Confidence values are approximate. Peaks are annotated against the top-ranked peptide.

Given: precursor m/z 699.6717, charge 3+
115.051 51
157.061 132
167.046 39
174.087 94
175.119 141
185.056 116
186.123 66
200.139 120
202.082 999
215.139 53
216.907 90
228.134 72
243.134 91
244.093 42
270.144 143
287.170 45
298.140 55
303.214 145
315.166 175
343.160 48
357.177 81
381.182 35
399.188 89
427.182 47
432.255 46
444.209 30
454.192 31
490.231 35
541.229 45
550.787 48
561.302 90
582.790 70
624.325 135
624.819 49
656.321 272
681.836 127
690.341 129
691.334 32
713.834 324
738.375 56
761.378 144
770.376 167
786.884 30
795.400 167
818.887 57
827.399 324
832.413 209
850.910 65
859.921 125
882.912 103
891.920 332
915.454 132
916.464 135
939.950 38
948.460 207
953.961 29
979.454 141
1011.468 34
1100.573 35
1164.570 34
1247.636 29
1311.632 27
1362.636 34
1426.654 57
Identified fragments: {"174.087": "a2+", "175.119": "y1+", "185.056": "b2-NH3+", "200.139": "internal NL-CO", "202.082": "b2+", "215.139": "internal LE-CO", "228.134": "internal NL", "243.134": "internal LE", "244.093": "internal EN", "287.170": "a3+", "298.140": "b3-NH3+", "303.214": "y2+", "315.166": "b3+", "343.160": "internal NID", "357.177": "internal NLE", "427.182": "b4-NH3+", "432.255": "y3+", "444.209": "b4+", "490.231": "y8++", "541.229": "b5-NH3+", "550.787": "y9-CH4SO++", "561.302": "y4+", "582.790": "y9++", "624.325": "y10-CH4SO++", "656.321": "y10++", "681.836": "y11-CH4SO++", "690.341": "y5+", "713.834": "y11++", "738.375": "y12-CH4SO++", "761.378": "y6+", "770.376": "y12++", "795.400": "y13-CH4SO++", "818.887": "y13-NH3++", "827.399": "y13++", "832.413": "y7+", "859.921": "y14-CH4SO++", "882.912": "y14-H2O++", "891.920": "y14++", "915.454": "y8-CH4SO+", "916.464": "y15-CH4SO++", "939.950": "y15-NH3++", "948.460": "y15++", "979.454": "y8+", "1100.573": "y9-CH4SO+", "1164.570": "y9+", "1247.636": "y10-CH4SO+", "1311.632": "y10+", "1426.654": "y11+"}
First choice: SNLENIDFK(+57.02)M(+15.99)AAEEEKR
Chance of being right: 90%
Chemical formula: C87H141N25O33S
Calculated monoisotopic mass: 2095.9844 Da
Bond coverage: 15 of 16
Protein's organism: Homo sapiens
Order taken from the database: S1-N2

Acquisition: Derived from Homo sapiens. Proteolytic enzyme: trypsin. Acquired on Q Exactive with HCD.